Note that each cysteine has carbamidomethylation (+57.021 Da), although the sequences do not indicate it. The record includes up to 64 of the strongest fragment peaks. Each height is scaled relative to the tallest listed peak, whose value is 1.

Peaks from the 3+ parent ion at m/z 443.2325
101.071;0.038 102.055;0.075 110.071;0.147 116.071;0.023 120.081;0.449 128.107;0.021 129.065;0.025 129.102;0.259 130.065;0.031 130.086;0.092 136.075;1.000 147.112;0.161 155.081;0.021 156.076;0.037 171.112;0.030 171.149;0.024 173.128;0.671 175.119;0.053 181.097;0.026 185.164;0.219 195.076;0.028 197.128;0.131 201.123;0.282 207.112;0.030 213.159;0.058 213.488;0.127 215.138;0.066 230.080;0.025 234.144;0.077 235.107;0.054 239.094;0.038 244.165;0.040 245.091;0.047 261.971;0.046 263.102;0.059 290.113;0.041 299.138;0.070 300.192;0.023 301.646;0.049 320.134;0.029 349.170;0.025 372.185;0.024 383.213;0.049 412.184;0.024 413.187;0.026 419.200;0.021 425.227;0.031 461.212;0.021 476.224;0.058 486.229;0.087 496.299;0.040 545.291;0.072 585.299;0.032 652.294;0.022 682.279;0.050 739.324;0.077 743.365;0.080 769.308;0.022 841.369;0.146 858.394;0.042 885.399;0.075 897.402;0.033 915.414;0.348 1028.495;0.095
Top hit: SIVLGN[Deamidated]GTVHDSK - 99%
Modifications: deamidation on N6
Intensity explained: 43%
Cleavages seen: 10 of 12
Residues the ladder does not order: S1-I2, G7-T8
Fragment annotation:
imm. H: 110.07
y1-H2O: 129.10
y1-NH3: 130.09
y1: 147.11
a2: 173.13
b2: 201.12
y2: 234.14
y4-NH3 2+: 235.11
b3: 300.19
y3: 349.17
y7 2+: 372.19
y4: 486.23
y5: 585.30
y7: 743.37
y8-NH3: 841.37
y8: 858.39
y9-H2O: 897.40
y9: 915.41
y10: 1028.50

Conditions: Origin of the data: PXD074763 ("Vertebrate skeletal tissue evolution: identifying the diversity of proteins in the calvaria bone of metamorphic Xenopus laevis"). Sample origin: Xenopus laevis. Protease: trypsin. The instrument in this experiment was Q Exactive HF-X. The software merged each recognised isotope cluster into one peak at charge 1.